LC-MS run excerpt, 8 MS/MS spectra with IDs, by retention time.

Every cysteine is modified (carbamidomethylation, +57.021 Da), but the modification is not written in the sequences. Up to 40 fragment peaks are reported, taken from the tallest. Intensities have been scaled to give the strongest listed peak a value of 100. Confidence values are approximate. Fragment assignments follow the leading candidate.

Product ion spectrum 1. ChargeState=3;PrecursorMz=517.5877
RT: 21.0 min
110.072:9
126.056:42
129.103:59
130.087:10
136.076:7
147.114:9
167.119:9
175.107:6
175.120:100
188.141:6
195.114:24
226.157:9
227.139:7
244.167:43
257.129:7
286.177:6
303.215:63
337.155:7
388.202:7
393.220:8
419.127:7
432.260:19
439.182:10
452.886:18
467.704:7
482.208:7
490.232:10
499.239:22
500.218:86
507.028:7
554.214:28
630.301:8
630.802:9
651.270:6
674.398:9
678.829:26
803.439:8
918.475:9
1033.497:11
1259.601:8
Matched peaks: 175.12 (y1); 303.22 (y2); 432.26 (y3); 674.40 (y5); 803.44 (y6); 918.48 (y7); 1033.50 (y8); 1259.60 (y10); 630.30 (y10^2+); 678.83 (y11^2+); 452.89 (y11^3+); 195.11 (b2); 393.22 (y6-H2O^2+); 167.12 (a2); 439.18 (internal PPED); 554.21 (internal PPEDD); 651.27 (internal PPPEDD); 630.80 (y10^2+ iso1)
Hits:
1) PPPPEDDENKEKR [confident, 99%]
Molecular formula: C65H103N19O25 | Backbone bonds with an ion: 9 of 12 | Species: Homo sapiens

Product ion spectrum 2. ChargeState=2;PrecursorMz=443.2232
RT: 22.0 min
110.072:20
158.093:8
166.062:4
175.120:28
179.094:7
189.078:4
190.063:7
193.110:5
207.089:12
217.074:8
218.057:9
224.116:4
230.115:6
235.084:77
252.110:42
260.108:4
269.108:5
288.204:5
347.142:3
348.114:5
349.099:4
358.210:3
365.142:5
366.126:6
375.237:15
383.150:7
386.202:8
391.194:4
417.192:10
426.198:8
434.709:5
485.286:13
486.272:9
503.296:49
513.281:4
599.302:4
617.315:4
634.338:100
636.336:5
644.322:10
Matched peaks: 175.12 (y1); 288.20 (y2); 375.24 (y3); 503.30 (y4); 634.34 (y5); 386.20 (y6^2+); 252.11 (b2); 383.15 (b3); 158.09 (y1-NH3); 358.21 (y3-NH3); 485.29 (y4-H2O); 486.27 (y4-NH3); 617.32 (y5-NH3); 235.08 (b2-NH3); 365.14 (b3-H2O); 366.13 (b3-NH3); 224.12 (a2); 434.71 (prec-NH3^2+); 260.11 (internal MQ); 269.11 (internal HM); 347.14 (internal MQS); 110.07 (imm(H))
Hits:
1) NHMQSLR [confident, 99%]
Molecular formula: C35H60N14O11S | Backbone bonds with an ion: 6 of 6 | Species: Homo sapiens

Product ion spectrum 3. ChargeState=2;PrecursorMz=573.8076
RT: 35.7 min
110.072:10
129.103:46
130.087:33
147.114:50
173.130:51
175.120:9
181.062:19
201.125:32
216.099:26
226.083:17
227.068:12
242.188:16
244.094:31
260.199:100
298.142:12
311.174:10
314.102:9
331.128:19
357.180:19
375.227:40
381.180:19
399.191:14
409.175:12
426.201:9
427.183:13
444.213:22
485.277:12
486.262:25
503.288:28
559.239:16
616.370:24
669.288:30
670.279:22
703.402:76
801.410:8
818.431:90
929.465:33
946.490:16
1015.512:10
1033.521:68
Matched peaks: 147.11 (y1); 260.20 (y2); 375.23 (y3); 503.29 (y4); 616.37 (y5); 703.40 (y6); 818.43 (y7); 946.49 (y8); 1033.52 (y9); 201.13 (b2); 444.21 (b4); 129.10 (y1-H2O); 130.09 (y1-NH3); 242.19 (y2-H2O); 485.28 (y4-H2O); 486.26 (y4-NH3); 801.41 (y7-NH3); 929.47 (y8-NH3); 1015.51 (y9-H2O); 311.17 (b3-H2O); 426.20 (b4-H2O); 427.18 (b4-NH3); 173.13 (a2); 216.10 (internal SQ); 244.09 (internal QD); 331.13 (internal SQD); 357.18 (internal LQD)
Hits:
1) ISQDSLQDIK [confident, 99%]
Molecular formula: C48H83N13O19 | Backbone bonds with an ion: 9 of 9 | Species: Homo sapiens

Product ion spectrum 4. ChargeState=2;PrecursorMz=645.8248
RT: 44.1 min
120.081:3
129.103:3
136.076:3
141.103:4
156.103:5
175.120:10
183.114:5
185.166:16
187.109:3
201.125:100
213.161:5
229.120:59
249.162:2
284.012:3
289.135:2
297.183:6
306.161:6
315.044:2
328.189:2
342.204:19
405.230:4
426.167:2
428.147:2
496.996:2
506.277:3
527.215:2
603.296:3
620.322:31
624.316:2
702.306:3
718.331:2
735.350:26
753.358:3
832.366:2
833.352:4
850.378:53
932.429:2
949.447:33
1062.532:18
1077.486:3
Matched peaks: 175.12 (y1); 306.16 (y2); 405.23 (y3); 506.28 (y4); 620.32 (y5); 735.35 (y6); 850.38 (y7); 949.45 (y8); 1062.53 (y9); 229.12 (b2); 342.20 (b3); 289.14 (y2-NH3); 603.30 (y5-NH3); 832.37 (y7-H2O); 833.35 (y7-NH3); 932.43 (y8-NH3); 201.13 (a2); 185.17 (internal LV-CO); 213.16 (internal LV); 328.19 (internal LVD)
Hits:
1) DILVDDNTVMR [confident, 99%]
Molecular formula: C53H91N15O20S | Backbone bonds with an ion: 9 of 10 | Species: Homo sapiens

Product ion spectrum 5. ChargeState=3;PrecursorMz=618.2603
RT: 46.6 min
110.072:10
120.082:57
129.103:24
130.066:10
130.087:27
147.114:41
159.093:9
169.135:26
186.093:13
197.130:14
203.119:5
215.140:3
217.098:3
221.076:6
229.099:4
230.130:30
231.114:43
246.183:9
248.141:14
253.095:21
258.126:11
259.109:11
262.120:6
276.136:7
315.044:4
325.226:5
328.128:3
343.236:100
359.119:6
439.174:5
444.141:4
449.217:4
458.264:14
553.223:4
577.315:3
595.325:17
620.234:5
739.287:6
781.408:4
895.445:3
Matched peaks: 147.11 (y1); 246.18 (y2); 343.24 (y3); 458.26 (y4); 595.33 (y5); 781.41 (y6); 895.45 (y7); 129.10 (y1-H2O); 130.09 (y1-NH3); 325.23 (y3-H2O); 577.32 (y5-H2O); 169.14 (internal PV-CO); 197.13 (internal PV); 253.10 (internal HD); 262.12 (internal FN); 439.17 (internal WHD); 449.22 (internal HDPV); 553.22 (internal NWHD); 110.07 (imm(H)); 120.08 (imm(F)); 159.09 (imm(W))
Hits:
1) (carb)-FCFNCGENWHDPVK [confident, 99%]
Molecular formula: C81H109N23O24S2 | Backbone bonds with an ion: 7 of 13 | Species: Homo sapiens

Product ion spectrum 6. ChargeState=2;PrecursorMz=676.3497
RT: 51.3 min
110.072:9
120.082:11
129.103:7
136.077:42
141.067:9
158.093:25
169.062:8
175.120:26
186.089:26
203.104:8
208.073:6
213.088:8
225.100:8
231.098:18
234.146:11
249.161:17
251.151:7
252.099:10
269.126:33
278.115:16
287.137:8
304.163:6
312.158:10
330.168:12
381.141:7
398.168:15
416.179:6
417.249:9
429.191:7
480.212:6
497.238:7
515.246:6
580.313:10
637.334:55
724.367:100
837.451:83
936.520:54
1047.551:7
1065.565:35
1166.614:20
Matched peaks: 175.12 (y1); 304.16 (y2); 417.25 (y3); 580.31 (y4); 637.33 (y5); 724.37 (y6); 837.45 (y7); 936.52 (y8); 1065.57 (y9); 1166.61 (y10); 186.09 (b2); 287.14 (b3); 416.18 (b4); 515.25 (b5); 1047.55 (y9-H2O); 169.06 (b2-NH3); 269.13 (b3-H2O); 398.17 (b4-H2O); 497.24 (b5-H2O); 158.09 (a2); 203.10 (internal TE-CO); 213.09 (internal TE-H2O); 231.10 (internal TE); 312.16 (internal TEV-H2O); 330.17 (internal TEV); 136.08 (imm(Y))
Hits:
1) NATEVLSGYLER [confident, 99%]
Molecular formula: C58H94N16O21 | Backbone bonds with an ion: 10 of 11 | Species: Homo sapiens

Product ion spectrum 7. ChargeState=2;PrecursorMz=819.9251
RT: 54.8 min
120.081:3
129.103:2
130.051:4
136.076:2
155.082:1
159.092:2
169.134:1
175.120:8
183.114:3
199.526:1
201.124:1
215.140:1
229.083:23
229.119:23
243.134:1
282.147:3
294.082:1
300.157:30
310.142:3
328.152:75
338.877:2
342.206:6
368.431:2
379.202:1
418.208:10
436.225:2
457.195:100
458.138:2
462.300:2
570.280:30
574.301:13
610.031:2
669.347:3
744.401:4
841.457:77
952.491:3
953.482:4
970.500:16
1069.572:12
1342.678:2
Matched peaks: 175.12 (y1); 418.21 (y4); 574.30 (y6); 744.40 (y8); 841.46 (y9); 970.50 (y10); 1069.57 (y11); 229.08 (b2); 328.15 (b3); 457.20 (b4); 570.28 (b5); 669.35 (b6); 952.49 (y10-H2O); 953.48 (y10-NH3); 310.14 (b3-H2O); 300.16 (a3); 155.08 (internal PG); 201.12 (internal EV-CO); 215.14 (internal EL-CO); 229.12 (internal EV); 243.13 (internal EL); 342.21 (internal VEL)
Hits:
1) (ac)-GEVELVEPGLGVGGER [confident, 99%]
Molecular formula: C70H115N19O26 | Backbone bonds with an ion: 10 of 15 | Species: Homo sapiens

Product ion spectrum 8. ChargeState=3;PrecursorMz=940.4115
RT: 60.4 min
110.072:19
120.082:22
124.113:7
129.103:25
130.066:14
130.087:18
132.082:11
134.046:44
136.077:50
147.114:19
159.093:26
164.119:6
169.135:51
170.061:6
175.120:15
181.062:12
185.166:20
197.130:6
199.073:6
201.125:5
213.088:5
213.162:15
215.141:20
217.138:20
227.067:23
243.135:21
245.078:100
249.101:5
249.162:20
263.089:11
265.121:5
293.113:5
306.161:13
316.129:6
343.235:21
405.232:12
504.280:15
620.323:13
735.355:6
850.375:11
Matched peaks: 175.12 (y1); 306.16 (y2); 405.23 (y3); 620.32 (y5); 735.36 (y6); 850.38 (y7); 110.07 (imm(H))
Hits:
1) (carb)-EGMGQTISCPAHGCDILVDDNTVMR [fairly confident, 90%]
Molecular formula: C112H183N35O42S4 | Backbone bonds with an ion: 6 of 24 | Species: Homo sapiens

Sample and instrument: Sample origin: Homo sapiens. The fragmentation method was HCD.